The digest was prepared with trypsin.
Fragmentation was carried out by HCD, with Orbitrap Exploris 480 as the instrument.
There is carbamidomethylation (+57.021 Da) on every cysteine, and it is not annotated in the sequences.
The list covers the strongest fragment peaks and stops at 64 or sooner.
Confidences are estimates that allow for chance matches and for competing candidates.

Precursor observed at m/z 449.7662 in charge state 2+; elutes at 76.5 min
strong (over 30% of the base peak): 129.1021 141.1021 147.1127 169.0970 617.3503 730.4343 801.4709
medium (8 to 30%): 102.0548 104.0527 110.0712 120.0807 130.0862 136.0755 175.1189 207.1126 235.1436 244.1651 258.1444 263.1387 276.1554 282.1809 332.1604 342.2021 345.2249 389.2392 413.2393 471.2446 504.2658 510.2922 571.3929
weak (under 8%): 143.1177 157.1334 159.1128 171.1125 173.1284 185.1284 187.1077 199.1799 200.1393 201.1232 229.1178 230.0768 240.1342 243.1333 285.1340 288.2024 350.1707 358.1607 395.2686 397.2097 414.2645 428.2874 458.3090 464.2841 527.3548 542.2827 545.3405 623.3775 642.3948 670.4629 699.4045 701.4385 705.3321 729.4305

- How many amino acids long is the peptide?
  8 residues long.

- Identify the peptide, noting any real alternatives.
  - APIIDLEK, 90%
- PAIIDLEK, 5%
Two adjacent residues could be the other way round.

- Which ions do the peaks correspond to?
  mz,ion
102.0548,E immonium
129.1021,y1-H2O
130.0862,y1-NH3
141.1021,a2
147.1127,y1
169.0970,b2
201.1232,int(ID-CO)
229.1178,int(ID)
243.1333,int(LE)
258.1444,y2-H2O
276.1554,y2
282.1809,b3
342.2021,int(IID)
358.1607,int(DLE)
389.2392,y3
395.2686,b4
471.2446,int(IDLE)
504.2658,y4
510.2922,b5
617.3503,y5
623.3775,b6
730.4343,y6

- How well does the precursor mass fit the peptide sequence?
  Using the theoretical m/z of 449.7658, one obtains an error of +0.8 ppm.

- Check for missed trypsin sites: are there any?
  There are none.